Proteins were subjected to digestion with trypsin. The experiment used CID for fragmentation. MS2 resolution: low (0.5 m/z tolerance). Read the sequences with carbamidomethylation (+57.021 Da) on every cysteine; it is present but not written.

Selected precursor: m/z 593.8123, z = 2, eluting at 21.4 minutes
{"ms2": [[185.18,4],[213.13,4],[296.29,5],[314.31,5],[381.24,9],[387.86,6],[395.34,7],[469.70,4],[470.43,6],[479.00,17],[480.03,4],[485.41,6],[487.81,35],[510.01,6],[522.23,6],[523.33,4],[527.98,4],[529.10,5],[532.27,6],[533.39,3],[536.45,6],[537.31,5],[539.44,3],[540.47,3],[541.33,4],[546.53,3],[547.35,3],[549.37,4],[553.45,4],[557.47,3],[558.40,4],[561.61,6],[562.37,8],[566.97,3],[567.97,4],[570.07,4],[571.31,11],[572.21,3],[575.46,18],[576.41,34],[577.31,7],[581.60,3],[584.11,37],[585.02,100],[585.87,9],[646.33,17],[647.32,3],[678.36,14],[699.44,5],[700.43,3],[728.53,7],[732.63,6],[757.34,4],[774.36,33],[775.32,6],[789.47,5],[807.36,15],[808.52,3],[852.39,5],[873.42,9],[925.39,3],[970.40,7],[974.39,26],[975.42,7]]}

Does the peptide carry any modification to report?
No.

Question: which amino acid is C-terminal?
R, arginine.

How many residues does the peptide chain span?
Its length is 10 residues.

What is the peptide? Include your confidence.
{"LVTVQNNQDR": "99%"}

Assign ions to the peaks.
a2	185.18
b2	213.13
b3-H2O	296.29
b3	314.31
b4-H2O	395.34
y8-H2O 2+	479.00
y8 2+	487.81
y4	532.27
b5	541.33
parent-H2O 2+	585.02
y5	646.33
y5 isotope	647.32
y6-NH3	757.34
y6	774.36
y6 isotope	775.32
y7	873.42
y8	974.39
y8 isotope	975.42

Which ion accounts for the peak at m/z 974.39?
m/z 974.39 = y8; the last 8 residues (TVQNNQDR), charge 1+.

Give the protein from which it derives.
Protein FAM81A (CGI_10019632, K1QNX9), residues 206 to 215 (not unique: other genes encoding it, 1).